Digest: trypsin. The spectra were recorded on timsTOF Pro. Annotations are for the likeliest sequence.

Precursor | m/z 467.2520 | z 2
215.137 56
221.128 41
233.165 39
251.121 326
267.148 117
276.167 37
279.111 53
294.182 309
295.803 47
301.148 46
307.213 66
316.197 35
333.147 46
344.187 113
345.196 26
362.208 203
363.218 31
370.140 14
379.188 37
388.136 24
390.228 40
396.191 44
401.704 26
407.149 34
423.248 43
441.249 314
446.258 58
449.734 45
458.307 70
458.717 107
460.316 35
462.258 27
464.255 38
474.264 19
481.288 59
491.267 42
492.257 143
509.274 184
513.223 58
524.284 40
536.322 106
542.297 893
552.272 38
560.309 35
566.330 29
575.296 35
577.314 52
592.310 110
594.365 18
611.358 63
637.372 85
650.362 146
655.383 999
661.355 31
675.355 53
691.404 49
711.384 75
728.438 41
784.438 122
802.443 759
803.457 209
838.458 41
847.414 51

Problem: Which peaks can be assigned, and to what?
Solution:
294.182: y2 +FK
441.249: y3 +F
542.297: y4 +T
655.383: y5 +L
802.443: y6 +F
279.111: b2 +MF
524.284: y4-H2O
637.372: y5-H2O
784.438: y6-H2O
251.121: a2
215.137: int(LT)
362.208: int(FLT)
396.191: int(TFF)
509.274: int(FLTF)

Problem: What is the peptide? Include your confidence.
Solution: {"MFLTFFK": "99%"}

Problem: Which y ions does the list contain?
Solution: y2, y3, y4, y5 and y6.

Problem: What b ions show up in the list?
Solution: b2.